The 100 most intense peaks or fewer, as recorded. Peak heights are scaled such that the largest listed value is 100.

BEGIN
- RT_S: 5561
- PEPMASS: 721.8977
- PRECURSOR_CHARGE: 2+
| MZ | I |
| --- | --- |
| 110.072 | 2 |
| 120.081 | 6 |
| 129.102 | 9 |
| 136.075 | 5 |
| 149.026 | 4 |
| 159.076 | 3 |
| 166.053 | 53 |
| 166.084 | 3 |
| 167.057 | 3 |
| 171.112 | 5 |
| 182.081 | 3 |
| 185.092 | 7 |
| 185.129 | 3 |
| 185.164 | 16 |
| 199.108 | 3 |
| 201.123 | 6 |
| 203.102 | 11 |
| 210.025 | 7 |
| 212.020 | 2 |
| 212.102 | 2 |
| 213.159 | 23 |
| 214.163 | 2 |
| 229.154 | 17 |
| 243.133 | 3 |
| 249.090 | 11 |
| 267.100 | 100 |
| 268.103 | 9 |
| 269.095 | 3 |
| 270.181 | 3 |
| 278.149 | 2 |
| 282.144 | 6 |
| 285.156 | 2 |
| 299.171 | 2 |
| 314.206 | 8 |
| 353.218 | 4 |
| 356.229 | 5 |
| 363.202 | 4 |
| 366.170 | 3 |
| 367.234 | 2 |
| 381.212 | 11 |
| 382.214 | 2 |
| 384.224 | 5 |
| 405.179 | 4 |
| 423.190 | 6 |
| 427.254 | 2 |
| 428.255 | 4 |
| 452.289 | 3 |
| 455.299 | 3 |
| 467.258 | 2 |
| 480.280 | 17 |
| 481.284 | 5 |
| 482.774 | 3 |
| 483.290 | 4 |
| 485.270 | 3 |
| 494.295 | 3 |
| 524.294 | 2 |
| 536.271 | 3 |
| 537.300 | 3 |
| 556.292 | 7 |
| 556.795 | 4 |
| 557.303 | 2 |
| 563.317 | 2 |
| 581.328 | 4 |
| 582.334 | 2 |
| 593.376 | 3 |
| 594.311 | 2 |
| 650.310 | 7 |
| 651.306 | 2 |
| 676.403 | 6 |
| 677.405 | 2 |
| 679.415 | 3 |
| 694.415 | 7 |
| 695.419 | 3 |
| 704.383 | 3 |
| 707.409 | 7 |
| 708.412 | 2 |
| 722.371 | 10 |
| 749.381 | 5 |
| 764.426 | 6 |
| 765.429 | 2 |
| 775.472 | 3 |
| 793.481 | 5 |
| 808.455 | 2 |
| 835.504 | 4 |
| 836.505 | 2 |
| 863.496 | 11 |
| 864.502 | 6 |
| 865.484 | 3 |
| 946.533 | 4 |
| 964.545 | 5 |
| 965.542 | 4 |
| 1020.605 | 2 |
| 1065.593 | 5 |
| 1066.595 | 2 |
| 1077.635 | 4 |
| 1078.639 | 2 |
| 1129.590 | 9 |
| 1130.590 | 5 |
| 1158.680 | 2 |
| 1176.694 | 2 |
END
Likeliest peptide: LVTPPSVVGGLGVTM[Oxidation]
Estimated probability: 99%
Also possible: none close
Elemental formula: C64H111N15O20S
Share of listed intensity explained: 63%
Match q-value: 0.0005
From protein: Aquaporin-4 (AQP4, P55087)
Neutral mass: 1441.781 Da
Cleavage: one end was not made by the enzyme
Assignments: 166.05 -> y1, 167.06 -> y1 isotope, 171.11 -> int. GL, 185.09 -> int. PS, 185.16 -> a2, 199.11 -> int. TP, 201.12 -> int. VT, 203.10 -> y2-CH4SO, 213.16 -> b2, 214.16 -> b2 isotope, 249.09 -> y2-H2O, 267.10 -> y2, 268.10 -> y2 isotope, 270.18 -> int. LGV, 282.14 -> int. PPS, 285.16 -> int. GGLG, 314.21 -> b3, 366.17 -> y3, 381.21 -> int. PPSV, 382.21 -> int. PPSV isotope, 405.18 -> y4-H2O, 423.19 -> y4, 480.28 -> int. PPSVV, 481.28 -> int. PPSVV isotope, 536.27 -> y5, 537.30 -> int. PPSVVG, 650.31 -> y7, 676.40 -> b7-H2O, 677.41 -> b7-H2O isotope, 694.42 -> b7, 695.42 -> b7 isotope, 749.38 -> y8, 775.47 -> b8-H2O, 793.48 -> b8, 1020.61 -> b11, 1065.59 -> y12-CH4SO, 1066.60 -> y12-CH4SO isotope, 1077.64 -> b12, 1078.64 -> b12 isotope, 1129.59 -> y12, 1130.59 -> y12 isotope, 1158.68 -> b13-H2O, 1176.69 -> b13

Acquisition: The sample is from Homo sapiens. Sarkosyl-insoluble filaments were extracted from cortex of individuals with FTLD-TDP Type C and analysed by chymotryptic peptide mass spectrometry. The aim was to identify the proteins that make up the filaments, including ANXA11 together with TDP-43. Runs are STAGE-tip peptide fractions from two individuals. The protease used was chymotrypsin. Acquisition: HCD on Q Exactive Plus.